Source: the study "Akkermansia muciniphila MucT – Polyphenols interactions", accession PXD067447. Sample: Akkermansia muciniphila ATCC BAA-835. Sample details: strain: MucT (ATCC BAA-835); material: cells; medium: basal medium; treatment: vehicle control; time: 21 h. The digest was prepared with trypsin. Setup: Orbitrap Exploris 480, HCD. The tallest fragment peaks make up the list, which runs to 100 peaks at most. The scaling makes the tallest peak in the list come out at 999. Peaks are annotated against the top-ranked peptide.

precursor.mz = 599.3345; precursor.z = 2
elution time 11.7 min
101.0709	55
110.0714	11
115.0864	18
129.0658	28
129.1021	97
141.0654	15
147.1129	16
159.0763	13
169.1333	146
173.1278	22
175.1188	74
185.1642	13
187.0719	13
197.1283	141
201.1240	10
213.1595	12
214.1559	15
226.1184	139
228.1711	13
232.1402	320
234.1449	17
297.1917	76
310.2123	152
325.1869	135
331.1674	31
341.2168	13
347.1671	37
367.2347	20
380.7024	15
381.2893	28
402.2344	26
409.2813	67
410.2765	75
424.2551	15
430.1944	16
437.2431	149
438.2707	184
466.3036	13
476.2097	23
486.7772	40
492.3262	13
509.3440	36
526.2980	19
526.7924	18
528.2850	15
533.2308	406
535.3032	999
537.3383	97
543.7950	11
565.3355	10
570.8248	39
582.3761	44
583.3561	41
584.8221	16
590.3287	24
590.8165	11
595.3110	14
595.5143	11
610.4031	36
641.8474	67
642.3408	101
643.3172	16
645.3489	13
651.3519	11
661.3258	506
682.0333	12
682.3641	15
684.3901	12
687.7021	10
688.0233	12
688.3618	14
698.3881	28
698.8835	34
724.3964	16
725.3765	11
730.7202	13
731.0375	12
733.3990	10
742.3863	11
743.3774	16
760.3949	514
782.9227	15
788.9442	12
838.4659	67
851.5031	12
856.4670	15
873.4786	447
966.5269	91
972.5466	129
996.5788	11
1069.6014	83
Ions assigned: 101.0709 a2, 129.0658 b2, 159.0763 internal GE-28, 169.1333 internal PV-28, 175.1188 y1, 185.1642 internal VL-28, 187.0719 internal GE, 197.1283 internal PV, 213.1595 internal VL, 226.1184 b3, 228.1711 internal VK, 232.1402 y2, 297.1917 a4, 310.2123 internal PVL, 325.1869 b4, 331.1674 y6^2, 347.1671 y3, 380.7024 y7^2, 409.2813 internal PVLV, 410.2765 a5, 430.1944 internal KGED, 437.2431 y8^2, 438.2707 b5, 476.2097 y4, 486.7772 y9^2, 509.3440 a6, 526.2980 y10-18^2, 526.7924 y10-17^2, 533.2308 y5, 535.3032 y10^2, 537.3383 b6, 570.8248 y11^2, 590.3287 parent-18^2, 590.8165 parent-17^2, 643.3172 y6-18, 661.3258 y6, 742.3863 y7-18, 760.3949 y7, 851.5031 b9, 873.4786 y8, 966.5269 b10, 972.5466 y9, 1069.6014 y10
Proposed sequence: GAPVLVKGEDGR
Posterior probability: 0.99
Not ruled out: n/a
PTMs: none
Mass error: +2.6 ppm
Explained intensity: 83%
Backbone bonds with an ion: 11 of 11
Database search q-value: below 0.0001
Protein's organism: Akkermansia muciniphila
Order taken from the database: none